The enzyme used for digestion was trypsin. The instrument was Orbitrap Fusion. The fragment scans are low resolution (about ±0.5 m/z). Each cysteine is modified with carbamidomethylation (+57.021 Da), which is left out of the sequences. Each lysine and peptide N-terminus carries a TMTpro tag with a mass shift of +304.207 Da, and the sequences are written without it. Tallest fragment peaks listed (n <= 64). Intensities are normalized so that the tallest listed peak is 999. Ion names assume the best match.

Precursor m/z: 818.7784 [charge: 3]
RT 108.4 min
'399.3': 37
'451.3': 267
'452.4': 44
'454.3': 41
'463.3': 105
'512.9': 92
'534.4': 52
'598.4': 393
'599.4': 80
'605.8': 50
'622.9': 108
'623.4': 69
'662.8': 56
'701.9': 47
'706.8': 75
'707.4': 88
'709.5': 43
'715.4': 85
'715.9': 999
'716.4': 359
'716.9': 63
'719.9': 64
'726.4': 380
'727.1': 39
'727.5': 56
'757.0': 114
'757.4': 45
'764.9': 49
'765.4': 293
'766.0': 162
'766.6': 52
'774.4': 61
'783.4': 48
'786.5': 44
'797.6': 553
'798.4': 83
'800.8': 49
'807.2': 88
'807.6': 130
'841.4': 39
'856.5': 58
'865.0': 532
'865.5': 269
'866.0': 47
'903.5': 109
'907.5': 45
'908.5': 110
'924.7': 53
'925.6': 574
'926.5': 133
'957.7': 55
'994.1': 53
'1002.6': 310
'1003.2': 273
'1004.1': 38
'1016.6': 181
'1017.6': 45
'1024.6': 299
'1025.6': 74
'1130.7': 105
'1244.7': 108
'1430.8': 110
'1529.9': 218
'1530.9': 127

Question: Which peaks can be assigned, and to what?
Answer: y1 +K (451.3), y2 +M(+15.99) (598.4), y3 +Q (726.4), y4 +A (797.6), y4 2+ (399.3), y5 +Q (925.6), y5 2+ (463.3), y6 +V (1024.6), y6 2+ (512.9), y7 2+ +W (605.8), y8 2+ +N (662.8), y9 2+ +N (719.9), b4 (774.4), b5 +E (903.5), b6 +I (1016.6), b7 +N (1130.7), b8 +N (1244.7), b8 2+ (622.9), b9 +W (1430.8), b9 2+ (715.9), b10 +V (1529.9), b10 2+ (765.4), b12 2+ +QA (865.0), b14 2+ +QM(+15.99) (1002.6), y3-NH3 (709.5), y5-H2O (907.5), y5-NH3 (908.5), y1 iso1 (452.4), y2 iso1 (599.4), y4 iso1 (798.4), y5 iso1 (926.5), b6 iso1 (1017.6), y6 iso1 (1025.6), b10 iso1 (1530.9)

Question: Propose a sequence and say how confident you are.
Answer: LDLQEINNWVQAQM(+15.99)K (confidence 99%)

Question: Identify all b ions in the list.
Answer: b4, b5, b6, b7, b8, b9, b10, b12 and b14.

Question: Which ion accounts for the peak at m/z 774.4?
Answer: m/z 774.4 represents b4, namely the first 4 residues (LDLQ), charge 1+.

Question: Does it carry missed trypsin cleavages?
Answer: Missed sites: 0.

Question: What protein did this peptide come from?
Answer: Serpin family F member 1 (SERPINF1, F6ZGR2), residues 175 to 189; it is shared, with other genes numbering 1.